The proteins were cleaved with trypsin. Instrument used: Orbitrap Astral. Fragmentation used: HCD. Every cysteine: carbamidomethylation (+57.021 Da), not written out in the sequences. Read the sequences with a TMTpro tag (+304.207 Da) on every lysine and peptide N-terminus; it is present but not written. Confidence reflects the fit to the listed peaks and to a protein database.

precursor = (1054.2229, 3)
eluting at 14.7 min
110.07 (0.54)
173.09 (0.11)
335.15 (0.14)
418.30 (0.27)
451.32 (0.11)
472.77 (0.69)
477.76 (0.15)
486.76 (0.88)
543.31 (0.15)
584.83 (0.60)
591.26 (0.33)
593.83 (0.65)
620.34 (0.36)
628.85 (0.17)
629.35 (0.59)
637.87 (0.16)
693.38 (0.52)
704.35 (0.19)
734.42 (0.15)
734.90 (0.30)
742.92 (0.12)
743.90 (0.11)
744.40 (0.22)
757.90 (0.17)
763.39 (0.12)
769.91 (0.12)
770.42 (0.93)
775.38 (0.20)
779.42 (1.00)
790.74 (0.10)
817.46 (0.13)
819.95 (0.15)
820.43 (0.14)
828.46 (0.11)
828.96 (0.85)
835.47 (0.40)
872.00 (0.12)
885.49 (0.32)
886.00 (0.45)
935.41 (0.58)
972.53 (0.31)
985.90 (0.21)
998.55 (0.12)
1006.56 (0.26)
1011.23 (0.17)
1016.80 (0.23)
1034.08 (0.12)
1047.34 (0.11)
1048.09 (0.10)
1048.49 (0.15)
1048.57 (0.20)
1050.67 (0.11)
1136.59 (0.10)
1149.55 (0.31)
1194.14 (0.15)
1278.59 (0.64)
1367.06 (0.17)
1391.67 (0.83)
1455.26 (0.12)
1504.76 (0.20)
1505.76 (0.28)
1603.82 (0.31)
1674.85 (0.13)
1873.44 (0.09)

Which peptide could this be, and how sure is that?
IVGCTHITAQTAVLIETLCALGAQCR - 0.99

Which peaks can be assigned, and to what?
immonium H = 110.07, internal TA = 173.09, y2 = 335.15, b1 = 418.30, b6-H2O^2 = 477.76, b6^2 = 486.76, b7^2 = 543.31, b8-H2O^2 = 584.83, y5 = 591.26, b8^2 = 593.83, b9-H2O^2 = 620.34, b9^2 = 629.35, b10^2 = 693.38, y6 = 704.35, b4 = 734.42, b11-H2O^2 = 734.90, b11^2 = 743.90, b12-H2O^2 = 770.42, y7 = 775.38, b12^2 = 779.42, b5-H2O = 817.46, b13-H2O^2 = 819.95, b13-NH3^2 = 820.43, b13^2 = 828.96, b5 = 835.47, b14^2 = 885.49, b14^2+i = 886.00, y8 = 935.41, b6 = 972.53, b16^2 = 1006.56, b17-H2O^2 = 1048.09, y9 = 1048.49, b17-NH3^2 = 1048.57, y10 = 1149.55, y11 = 1278.59, y12 = 1391.67, y13 = 1504.76, y13+i = 1505.76, y14 = 1603.82, y15 = 1674.85

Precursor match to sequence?
By calculation the m/z is 1054.2249, which means an error of -1.9 ppm.

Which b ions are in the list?
b1, b4, b5, b6, b7, b8, b9, b10, b11, b12, b13, b14 and b16.

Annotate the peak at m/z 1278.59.
Assignment for m/z 1278.59: y11, i.e. the last 11 residues (ETLCALGAQCR), charge 1+.